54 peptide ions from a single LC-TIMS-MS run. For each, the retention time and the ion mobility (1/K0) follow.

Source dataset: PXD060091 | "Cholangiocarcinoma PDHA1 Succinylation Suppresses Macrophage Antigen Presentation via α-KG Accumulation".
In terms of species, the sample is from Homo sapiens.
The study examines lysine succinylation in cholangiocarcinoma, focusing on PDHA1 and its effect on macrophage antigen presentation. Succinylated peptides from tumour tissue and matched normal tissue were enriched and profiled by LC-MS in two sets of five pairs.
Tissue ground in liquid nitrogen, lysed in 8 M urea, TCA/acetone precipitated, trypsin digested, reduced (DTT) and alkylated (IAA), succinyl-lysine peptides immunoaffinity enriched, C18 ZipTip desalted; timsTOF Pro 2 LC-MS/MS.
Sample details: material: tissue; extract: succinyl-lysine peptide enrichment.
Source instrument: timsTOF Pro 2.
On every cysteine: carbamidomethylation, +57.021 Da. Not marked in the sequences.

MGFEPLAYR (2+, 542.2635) RT 35.2 min; 1/K0 = 0.864
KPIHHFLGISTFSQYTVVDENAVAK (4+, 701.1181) RT 36.3 min; 1/K0 = 0.869
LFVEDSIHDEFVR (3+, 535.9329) RT 36.5 min; 1/K0 = 0.826
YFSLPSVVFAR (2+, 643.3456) RT 52.1 min; 1/K0 = 0.941
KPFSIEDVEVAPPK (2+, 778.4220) RT 32.9 min; 1/K0 = 1.058
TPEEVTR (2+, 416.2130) RT 5.8 min; 1/K0 = 0.771
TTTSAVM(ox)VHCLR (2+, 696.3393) RT 11.7 min; 1/K0 = 1.027
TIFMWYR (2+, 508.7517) RT 43.1 min; 1/K0 = 0.846
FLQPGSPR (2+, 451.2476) RT 13.8 min; 1/K0 = 0.800
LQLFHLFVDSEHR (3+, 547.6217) RT 42.6 min; 1/K0 = 0.820
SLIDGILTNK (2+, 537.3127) RT 39.9 min; 1/K0 = 0.852
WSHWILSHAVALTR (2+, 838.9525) RT 36.3 min; 1/K0 = 1.152
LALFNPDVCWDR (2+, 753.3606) RT 48.5 min; 1/K0 = 1.017
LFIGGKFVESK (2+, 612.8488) RT 26.3 min; 1/K0 = 0.983
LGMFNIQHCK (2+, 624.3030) RT 23.3 min; 1/K0 = 0.960
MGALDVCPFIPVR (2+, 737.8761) RT 49.9 min; 1/K0 = 0.990
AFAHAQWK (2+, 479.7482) RT 10.6 min; 1/K0 = 0.843
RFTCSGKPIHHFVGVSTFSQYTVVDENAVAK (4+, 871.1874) RT 30.3 min; 1/K0 = 0.913
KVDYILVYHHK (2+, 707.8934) RT 14.8 min; 1/K0 = 1.015
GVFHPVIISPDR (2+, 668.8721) RT 29.6 min; 1/K0 = 0.965
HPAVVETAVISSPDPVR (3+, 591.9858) RT 26.5 min; 1/K0 = 0.899
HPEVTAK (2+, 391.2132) RT 3.9 min; 1/K0 = 0.755
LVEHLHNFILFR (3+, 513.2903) RT 37.4 min; 1/K0 = 0.829
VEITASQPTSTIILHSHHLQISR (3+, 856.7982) RT 29.2 min; 1/K0 = 1.055
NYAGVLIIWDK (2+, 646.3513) RT 49.1 min; 1/K0 = 0.948
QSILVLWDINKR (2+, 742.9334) RT 45.1 min; 1/K0 = 1.059
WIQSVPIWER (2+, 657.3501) RT 42.7 min; 1/K0 = 0.931
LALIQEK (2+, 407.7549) RT 20.2 min; 1/K0 = 0.777
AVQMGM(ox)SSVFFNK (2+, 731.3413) RT 31.6 min; 1/K0 = 1.017
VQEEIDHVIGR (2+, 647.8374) RT 18.9 min; 1/K0 = 0.991
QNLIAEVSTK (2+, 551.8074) RT 24.4 min; 1/K0 = 0.881
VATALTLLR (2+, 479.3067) RT 36.2 min; 1/K0 = 0.827
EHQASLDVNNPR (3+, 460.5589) RT 8.3 min; 1/K0 = 0.726
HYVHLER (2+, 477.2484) RT 5.8 min; 1/K0 = 0.846
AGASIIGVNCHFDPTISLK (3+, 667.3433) RT 41.9 min; 1/K0 = 0.898
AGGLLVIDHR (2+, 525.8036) RT 22.0 min; 1/K0 = 0.871
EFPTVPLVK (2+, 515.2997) RT 38.8 min; 1/K0 = 0.846
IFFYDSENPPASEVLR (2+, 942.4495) RT 45.8 min; 1/K0 = 1.132
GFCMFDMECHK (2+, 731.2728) RT 32.1 min; 1/K0 = 0.996
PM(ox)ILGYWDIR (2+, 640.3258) RT 46.8 min; 1/K0 = 0.948
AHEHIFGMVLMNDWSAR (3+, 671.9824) RT 43.0 min; 1/K0 = 0.895
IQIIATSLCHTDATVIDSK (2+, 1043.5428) RT 35.7 min; 1/K0 = 1.142
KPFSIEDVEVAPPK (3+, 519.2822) RT 32.9 min; 1/K0 = 0.857
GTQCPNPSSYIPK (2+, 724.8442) RT 24.7 min; 1/K0 = 0.987
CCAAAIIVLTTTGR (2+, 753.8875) RT 42.8 min; 1/K0 = 0.990
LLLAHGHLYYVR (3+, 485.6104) RT 25.1 min; 1/K0 = 0.858
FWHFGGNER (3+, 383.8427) RT 23.4 min; 1/K0 = 0.717
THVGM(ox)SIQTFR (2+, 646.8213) RT 13.4 min; 1/K0 = 0.930
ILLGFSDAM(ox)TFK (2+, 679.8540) RT 43.7 min; 1/K0 = 0.995
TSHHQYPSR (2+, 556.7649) RT 0.6 min; 1/K0 = 0.846
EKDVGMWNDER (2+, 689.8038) RT 13.7 min; 1/K0 = 0.935
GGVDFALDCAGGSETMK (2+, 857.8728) RT 32.4 min; 1/K0 = 1.036
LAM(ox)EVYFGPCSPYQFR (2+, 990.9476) RT 43.3 min; 1/K0 = 1.169
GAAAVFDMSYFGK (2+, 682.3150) RT 45.0 min; 1/K0 = 0.959